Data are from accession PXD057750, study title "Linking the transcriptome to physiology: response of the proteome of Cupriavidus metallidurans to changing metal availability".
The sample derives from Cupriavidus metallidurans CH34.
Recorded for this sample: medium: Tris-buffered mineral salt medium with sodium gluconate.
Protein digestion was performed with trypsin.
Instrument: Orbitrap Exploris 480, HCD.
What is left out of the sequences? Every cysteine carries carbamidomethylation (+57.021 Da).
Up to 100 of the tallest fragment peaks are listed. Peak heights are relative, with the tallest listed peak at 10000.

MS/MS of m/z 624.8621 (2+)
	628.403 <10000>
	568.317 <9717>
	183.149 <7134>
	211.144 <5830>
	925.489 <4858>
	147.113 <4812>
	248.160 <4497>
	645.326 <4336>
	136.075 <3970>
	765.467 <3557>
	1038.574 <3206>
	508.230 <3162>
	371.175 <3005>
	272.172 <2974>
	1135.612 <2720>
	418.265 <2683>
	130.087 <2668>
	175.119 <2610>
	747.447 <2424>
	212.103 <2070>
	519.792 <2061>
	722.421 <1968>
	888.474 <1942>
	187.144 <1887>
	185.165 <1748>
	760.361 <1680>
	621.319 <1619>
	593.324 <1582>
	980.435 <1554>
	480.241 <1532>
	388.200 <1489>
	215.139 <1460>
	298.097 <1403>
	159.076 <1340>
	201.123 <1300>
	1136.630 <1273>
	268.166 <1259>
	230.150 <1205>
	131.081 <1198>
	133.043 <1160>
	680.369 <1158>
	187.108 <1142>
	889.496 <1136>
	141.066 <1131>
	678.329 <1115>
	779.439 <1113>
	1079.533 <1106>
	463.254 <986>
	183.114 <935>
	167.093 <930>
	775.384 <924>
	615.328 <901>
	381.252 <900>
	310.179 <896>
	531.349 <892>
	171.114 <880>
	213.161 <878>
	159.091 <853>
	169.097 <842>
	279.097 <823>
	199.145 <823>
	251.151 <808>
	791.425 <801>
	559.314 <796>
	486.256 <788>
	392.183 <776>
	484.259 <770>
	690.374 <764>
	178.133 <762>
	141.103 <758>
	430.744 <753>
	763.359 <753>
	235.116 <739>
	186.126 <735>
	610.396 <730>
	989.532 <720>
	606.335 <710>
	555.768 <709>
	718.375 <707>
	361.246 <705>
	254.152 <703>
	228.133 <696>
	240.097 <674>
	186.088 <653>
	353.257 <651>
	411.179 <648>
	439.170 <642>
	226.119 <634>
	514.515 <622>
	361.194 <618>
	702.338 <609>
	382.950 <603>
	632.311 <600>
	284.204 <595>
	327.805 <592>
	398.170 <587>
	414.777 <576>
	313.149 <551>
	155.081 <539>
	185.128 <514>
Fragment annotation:
ion	m/z
y1 +K	147.113
y2 +T	248.160
y3 +L	361.246
y4 +G	418.265
y5 +I	531.349
y6 +P	628.403
y7 +H	765.467
y8 +C	925.489
y8++	463.254
y9 +L	1038.574
y9++	519.792
y10++ +P	568.317
b2 +IP	211.144
b4 +LC	484.259
b5 +H	621.319
b6 +P	718.375
b8 +IG	888.474
y1-NH3	130.087
y2-H2O	230.150
y6-H2O	610.396
y7-H2O	747.447
y10-H2O++	559.314
a2	183.149
a5	593.324
a6	690.374
IG internal	171.114
LT-CO internal	187.144
LT internal	215.139
PIG internal	268.166
CH internal	298.097
PLC internal	371.175
PIGL internal	381.252
LCH internal	411.179
PLCH internal	508.230
immonium C(cam)	133.043
Peptide: IPLCHPIGLTK
Conf.: almost certain, 99%
Theoretical neutral mass: 1247.7060 Da
Error: +2.9 ppm
Explained intensity: 56%
Protein's organism: Cupriavidus metallidurans
Observed mass: 1247.710 Da
Residues whose order the peaks leave open: none